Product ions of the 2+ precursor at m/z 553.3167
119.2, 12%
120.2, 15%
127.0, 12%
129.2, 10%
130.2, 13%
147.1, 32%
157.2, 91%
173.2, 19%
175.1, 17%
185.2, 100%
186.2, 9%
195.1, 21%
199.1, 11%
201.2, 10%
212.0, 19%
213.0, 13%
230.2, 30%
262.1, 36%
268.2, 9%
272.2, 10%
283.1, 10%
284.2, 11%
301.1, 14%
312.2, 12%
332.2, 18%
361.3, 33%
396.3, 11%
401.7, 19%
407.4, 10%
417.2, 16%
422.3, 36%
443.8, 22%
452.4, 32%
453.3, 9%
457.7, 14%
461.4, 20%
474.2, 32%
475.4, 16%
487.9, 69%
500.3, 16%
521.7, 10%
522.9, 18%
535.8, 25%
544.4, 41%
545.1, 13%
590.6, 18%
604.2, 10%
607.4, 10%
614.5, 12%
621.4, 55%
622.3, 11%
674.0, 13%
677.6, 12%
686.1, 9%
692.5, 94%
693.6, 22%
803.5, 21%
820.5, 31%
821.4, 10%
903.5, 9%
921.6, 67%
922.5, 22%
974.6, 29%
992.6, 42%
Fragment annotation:
| m/z | ion |
|---|---|
| 147.1 | y1 +K |
| 262.1 | y2 +D |
| 361.3 | y3 +V |
| 474.2 | y4 +L |
| 621.4 | y5 +F |
| 692.5 | y6 +A |
| 820.5 | y7 +Q |
| 921.6 | y8 +T |
| 461.4 | y8^2+ |
| 992.6 | y9 +A |
| 185.2 | b2 +IA |
| 129.2 | y1-H2O |
| 130.2 | y1-NH3 |
| 803.5 | y7-NH3 |
| 903.5 | y8-H2O |
| 974.6 | y9-H2O |
| 268.2 | b3-H2O |
| 396.3 | b4-H2O |
| 614.5 | b6-H2O |
| 157.2 | a2 |
| 544.4 | p-H2O^2+ |
| 120.2 | imm F |
| 622.3 | y5 isotope |
| 693.6 | y6 isotope |
| 821.4 | y7 isotope |
| 922.5 | y8 isotope |
ID: IATQAFLVDK, firm, 99%
Modified residues: none
Chemical formula: C51H84N12O15
Monoisotopic mass: 1104.6179 Da
Precursor error: +0.8 ppm
Matched intensity: 57%
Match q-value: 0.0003
Protein: Glutamine--fructose-6-phosphate aminotransferase [isomerizing] (glmS, A0AAX3WDS7)
Residues: 236-245
Protein's organism: Methylorubrum extorquens
Residues the ladder does not order: none

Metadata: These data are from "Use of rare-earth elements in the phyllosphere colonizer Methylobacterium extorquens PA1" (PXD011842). Origin (species): Methylorubrum extorquens PA1. Sample details: strain: PA1; material: bacterial cells. Enzyme: trypsin. Spectra from Orbitrap Fusion, fragmentation method HCD. Expect fragment mass errors of up to 0.5 m/z.